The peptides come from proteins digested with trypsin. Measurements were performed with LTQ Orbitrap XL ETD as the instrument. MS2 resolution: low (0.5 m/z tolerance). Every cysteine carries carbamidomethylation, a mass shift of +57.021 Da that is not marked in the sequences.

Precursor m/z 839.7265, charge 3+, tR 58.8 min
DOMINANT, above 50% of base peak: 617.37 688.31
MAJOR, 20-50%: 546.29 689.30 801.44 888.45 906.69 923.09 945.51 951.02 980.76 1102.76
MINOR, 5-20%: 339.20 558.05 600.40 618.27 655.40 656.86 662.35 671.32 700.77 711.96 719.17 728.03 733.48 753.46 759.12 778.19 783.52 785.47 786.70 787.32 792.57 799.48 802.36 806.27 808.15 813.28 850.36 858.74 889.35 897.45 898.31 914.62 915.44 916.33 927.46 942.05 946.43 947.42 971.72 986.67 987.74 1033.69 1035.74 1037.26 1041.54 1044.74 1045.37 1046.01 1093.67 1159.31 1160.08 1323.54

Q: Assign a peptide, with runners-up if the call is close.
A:
#1 EALDEDGWFHTGDVGSIAANGSLR: 99%

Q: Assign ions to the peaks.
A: 546.29 (y5); 617.37 (y6 +A); 688.31 (y7 +A); 801.44 (y8 +I); 888.45 (y9 +S); 945.51 (y10 +G); 728.03 (y15(2+)); 923.09 (y18(2+) +GWF); 980.76 (y19(2+) +D); 1102.76 (y21(2+) +DE); 1159.31 (y22(2+) +L); 916.33 (b8); 787.32 (b14(2+)); 858.74 (b16(2+) +GS); 915.44 (b17(2+) +I); 951.02 (b18(2+) +A); 986.67 (b19(2+) +A); 783.52 (y8-H2O); 927.46 (y10-H2O); 792.57 (y16-H2O(2+)); 1093.67 (y21-H2O(2+)); 942.05 (b18-H2O(2+)); 1045.37 (b9-H2O or y20(2+)); 618.27 (y6 iso1); 689.30 (y7 iso1); 802.36 (y8 iso1); 889.35 (y9 iso1); 946.43 (y10 iso1)